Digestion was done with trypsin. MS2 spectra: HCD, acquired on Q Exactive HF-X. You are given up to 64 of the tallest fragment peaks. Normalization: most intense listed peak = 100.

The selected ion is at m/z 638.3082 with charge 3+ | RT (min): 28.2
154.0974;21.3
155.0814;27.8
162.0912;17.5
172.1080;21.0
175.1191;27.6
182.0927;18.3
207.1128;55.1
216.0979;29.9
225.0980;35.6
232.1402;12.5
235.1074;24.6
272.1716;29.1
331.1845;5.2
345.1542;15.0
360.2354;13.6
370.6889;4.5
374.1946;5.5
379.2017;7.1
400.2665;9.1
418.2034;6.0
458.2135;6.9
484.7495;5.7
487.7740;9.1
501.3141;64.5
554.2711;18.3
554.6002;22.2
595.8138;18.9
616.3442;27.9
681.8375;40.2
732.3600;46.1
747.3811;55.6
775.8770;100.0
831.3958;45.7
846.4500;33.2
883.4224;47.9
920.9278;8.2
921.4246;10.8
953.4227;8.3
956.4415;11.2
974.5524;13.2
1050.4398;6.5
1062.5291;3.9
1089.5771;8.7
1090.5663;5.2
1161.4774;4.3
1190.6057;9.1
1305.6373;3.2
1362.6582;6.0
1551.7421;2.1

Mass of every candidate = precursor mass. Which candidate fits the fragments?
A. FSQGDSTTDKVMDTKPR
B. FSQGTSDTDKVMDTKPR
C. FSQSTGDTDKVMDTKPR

C
The number of matched b and y ions is 16 for A, 17 for B and 19 for C.

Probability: 99%
Annotated peaks:
  175.1191 y1
  207.1128 a2
  216.0979 internal SQ
  235.1074 b2
  272.1716 y2
  345.1542 b3-H2O
  374.1946 y6^2
  400.2665 y3
  487.7740 y8^2
  501.3141 y4
  595.8138 y10^2
  616.3442 y5
  681.8375 y12^2
  732.3600 y13^2
  747.3811 y6
  775.8770 y14^2
  831.3958 y15-NH3^2
  846.4500 y7
  883.4224 y16^2
  974.5524 y8
  1050.4398 b10-NH3
  1089.5771 y9
  1305.6373 y11
  1362.6582 y12